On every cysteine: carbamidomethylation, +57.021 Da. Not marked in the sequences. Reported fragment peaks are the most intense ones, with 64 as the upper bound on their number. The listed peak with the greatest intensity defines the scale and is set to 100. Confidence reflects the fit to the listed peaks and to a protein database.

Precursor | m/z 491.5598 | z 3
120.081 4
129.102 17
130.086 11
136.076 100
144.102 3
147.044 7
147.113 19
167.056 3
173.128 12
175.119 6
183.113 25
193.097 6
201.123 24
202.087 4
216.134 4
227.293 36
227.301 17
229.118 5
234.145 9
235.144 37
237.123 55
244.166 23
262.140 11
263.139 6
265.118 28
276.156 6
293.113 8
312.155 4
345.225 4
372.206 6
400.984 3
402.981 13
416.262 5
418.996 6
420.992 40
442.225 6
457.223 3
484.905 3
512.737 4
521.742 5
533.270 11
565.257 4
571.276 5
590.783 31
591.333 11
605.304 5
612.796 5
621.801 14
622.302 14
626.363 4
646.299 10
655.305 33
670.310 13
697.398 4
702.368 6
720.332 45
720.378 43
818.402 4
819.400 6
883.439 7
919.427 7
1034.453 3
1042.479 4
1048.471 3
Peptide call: YEDNQRYLEDK (prob. 0.99)
Molecular formula: C63H93N17O24; Calculated monoisotopic mass: 1471.6579 Da; Bonds covered: 5 of 10; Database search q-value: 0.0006; Source protein: Laminin subunit beta-1 (LAMB1, P07942)
Marked peaks: 147.113 [y1]; 262.140 [y2]; 533.270 [y8²⁺]; 590.783 [y9²⁺]; 655.305 [y10²⁺]; 293.113 [b2]; 129.102 [y1-H2O]; 130.086 [y1-NH3]; 646.299 [y10-H2O²⁺]; 265.118 [a2]; 136.076 [imm Y]

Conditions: Species: Homo sapiens. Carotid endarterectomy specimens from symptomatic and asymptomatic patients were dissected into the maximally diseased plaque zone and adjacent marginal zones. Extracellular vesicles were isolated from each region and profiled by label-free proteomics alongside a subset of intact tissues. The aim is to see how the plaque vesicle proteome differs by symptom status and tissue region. Protein digestion was performed with trypsin. Measured on Orbitrap Exploris 480 (HCD).